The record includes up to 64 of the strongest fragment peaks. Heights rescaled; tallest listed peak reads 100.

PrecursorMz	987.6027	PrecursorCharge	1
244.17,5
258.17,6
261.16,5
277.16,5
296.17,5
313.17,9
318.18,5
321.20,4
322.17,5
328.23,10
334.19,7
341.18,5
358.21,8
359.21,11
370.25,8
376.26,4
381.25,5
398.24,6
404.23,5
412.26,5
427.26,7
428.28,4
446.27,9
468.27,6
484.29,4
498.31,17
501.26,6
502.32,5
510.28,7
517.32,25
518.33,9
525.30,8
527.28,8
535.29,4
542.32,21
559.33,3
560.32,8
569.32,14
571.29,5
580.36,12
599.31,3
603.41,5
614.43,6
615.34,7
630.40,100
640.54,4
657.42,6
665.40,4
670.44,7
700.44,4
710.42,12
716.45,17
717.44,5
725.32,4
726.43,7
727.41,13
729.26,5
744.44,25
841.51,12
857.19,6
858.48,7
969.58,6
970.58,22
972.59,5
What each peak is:
m/z 244.17: y2
m/z 261.16: b2
m/z 318.18: b3
m/z 358.21: y3
m/z 370.25: internal-GKAL
m/z 404.23: internal-FGKA
m/z 427.26: internal-KALN
m/z 428.28: b4-H2O
m/z 446.27: b4
m/z 517.32: b5
m/z 525.30: y5-NH3
m/z 542.32: y5
m/z 630.40: b6
m/z 670.44: y6
m/z 710.42: y7-NH3
m/z 716.45: a7
m/z 726.43: b7-H2O
m/z 727.41: b7-NH3
m/z 744.44: b7
m/z 841.51: b8
m/z 969.58: p-H2O
m/z 970.58: p-NH3
Possible identities:
1) LFGKALNPK (prob. 99%)
Formula: C47H78N12O11; Theoretical neutral mass: 986.5913 Da; Organism: Homo sapiens

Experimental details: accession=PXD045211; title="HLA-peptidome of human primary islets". Organism: Homo sapiens. The study asks how interferon-alpha changes the HLA class I peptide repertoire presented by pancreatic beta cells, relevant to type 1 diabetes. This dataset holds the validation arm: HLA-I-bound peptides eluted from untreated primary human islet preparations from two non-diabetic donors, each injected twice. The sample: material: pancreatic islets; clinical group: non-diabetic donor; treatment: none (untreated); extract: HLA class I-bound peptides (W6/32 immunoprecipitation). Prep note: protease digestion skipped. Tandem mass spectra were obtained on timsTOF SCP.